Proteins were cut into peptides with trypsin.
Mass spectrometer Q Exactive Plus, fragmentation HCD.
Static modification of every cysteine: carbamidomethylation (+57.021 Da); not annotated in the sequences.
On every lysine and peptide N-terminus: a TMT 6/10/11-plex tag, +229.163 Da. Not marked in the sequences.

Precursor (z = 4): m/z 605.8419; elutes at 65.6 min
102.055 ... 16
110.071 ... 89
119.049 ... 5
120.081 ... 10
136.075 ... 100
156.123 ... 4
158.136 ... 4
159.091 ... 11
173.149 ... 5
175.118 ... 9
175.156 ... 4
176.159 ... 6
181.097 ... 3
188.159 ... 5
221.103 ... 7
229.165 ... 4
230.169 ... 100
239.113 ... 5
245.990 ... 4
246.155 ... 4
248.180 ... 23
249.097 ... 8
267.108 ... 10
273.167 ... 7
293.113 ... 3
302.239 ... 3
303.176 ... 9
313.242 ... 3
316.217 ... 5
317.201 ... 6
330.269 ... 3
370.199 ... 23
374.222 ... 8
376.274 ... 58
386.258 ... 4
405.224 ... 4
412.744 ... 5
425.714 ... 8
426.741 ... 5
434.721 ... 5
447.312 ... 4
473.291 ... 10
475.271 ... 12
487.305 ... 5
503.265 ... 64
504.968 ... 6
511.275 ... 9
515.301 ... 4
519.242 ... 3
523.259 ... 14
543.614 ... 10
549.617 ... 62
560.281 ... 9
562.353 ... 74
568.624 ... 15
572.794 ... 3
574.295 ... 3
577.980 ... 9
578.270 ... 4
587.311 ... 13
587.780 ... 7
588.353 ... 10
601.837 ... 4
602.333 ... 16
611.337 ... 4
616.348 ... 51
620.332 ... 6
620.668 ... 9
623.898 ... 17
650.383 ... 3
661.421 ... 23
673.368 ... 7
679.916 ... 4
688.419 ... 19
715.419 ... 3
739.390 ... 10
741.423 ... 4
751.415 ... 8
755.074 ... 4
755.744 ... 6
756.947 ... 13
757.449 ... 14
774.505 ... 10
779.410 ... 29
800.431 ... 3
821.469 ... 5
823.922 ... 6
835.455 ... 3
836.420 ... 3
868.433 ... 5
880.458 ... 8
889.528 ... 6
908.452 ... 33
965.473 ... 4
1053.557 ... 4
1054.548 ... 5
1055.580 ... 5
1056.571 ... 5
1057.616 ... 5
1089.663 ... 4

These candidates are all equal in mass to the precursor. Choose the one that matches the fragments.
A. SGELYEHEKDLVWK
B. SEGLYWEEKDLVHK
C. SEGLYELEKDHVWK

Answer: A (SGELYEHEKDLVWK). b and y ions matched in the spectrum: 25 for A, 7 for B and 15 for C.

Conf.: 0.99
Assignments: 102.055 = E immonium | 110.071 = H immonium | 136.075 = Y immonium | 159.091 = W immonium | 230.169 = whole tag | 239.113 = internal-EH-28 | 249.097 = internal-EH-18 | 267.108 = internal-EH | 273.167 = y2-17(2+) | 293.113 = internal-YE | 317.201 = b1 | 374.222 = b2 | 376.274 = y1 | 473.291 = internal-KD | 475.271 = a3 | 487.305 = internal-EK | 503.265 = b3 | 504.968 = y8(3+) | 511.275 = b9(3+) | 523.259 = b7(2+) | 549.617 = b10(3+) | 562.353 = y2 | 587.311 = b11(3+) | 587.780 = b8(2+) | 588.353 = a4 | 602.333 = y10(3+) | 616.348 = b4 | 620.332 = b12(3+) | 620.668 = b12(3+) iso1 | 623.898 = y6(2+) | 661.421 = y3 | 688.419 = y7(2+) | 715.419 = internal-EKDL | 739.390 = internal-HEKD | 751.415 = a5 | 756.947 = y8(2+) | 757.449 = y8(2+) iso1 | 774.505 = y4 | 779.410 = b5 | 821.469 = y9(2+) | 823.922 = b10(2+) | 880.458 = b11(2+) | 889.528 = y5 | 908.452 = b6